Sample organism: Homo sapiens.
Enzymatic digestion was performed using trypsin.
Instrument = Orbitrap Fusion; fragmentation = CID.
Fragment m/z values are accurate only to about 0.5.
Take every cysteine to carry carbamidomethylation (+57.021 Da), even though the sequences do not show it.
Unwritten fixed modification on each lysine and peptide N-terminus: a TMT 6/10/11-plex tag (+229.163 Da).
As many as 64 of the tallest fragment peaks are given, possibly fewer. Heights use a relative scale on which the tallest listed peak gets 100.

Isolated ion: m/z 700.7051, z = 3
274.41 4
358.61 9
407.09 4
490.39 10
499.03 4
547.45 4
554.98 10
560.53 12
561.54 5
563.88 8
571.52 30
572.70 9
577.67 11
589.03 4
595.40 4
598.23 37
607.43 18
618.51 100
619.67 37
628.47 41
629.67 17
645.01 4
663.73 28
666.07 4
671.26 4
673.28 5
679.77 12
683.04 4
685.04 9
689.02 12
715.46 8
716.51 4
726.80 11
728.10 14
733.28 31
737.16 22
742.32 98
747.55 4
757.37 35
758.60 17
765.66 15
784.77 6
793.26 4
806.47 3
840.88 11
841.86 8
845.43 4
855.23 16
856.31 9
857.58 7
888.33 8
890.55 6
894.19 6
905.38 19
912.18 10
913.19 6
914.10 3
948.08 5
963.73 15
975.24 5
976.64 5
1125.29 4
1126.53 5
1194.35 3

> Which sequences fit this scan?
1. IFGAPPPSESMEGPSLVR 0.99

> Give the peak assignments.
490.39 (b2), 547.45 (b3), 571.52 (y5), 572.70 (y5 iso1), 598.23 (b10-H2O++), 618.51 (b4), 619.67 (b4 iso1), 628.47 (y6), 629.67 (y6 iso1), 645.01 (y12++), 715.46 (b5), 716.51 (b5 iso1), 728.10 (b12-H2O++), 737.16 (b12++), 742.32 (y14++), 757.37 (y7), 765.66 (b13++), 857.58 (b15++), 963.73 (b17++)

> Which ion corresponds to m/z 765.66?
Peak at m/z 765.66, assigned b13++: the first 13 residues (IFGAPPPSESMEG), charge 2+.

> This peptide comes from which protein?
Activator of basal transcription 1 (ABT1, Q9ULW3), residues 253 to 270.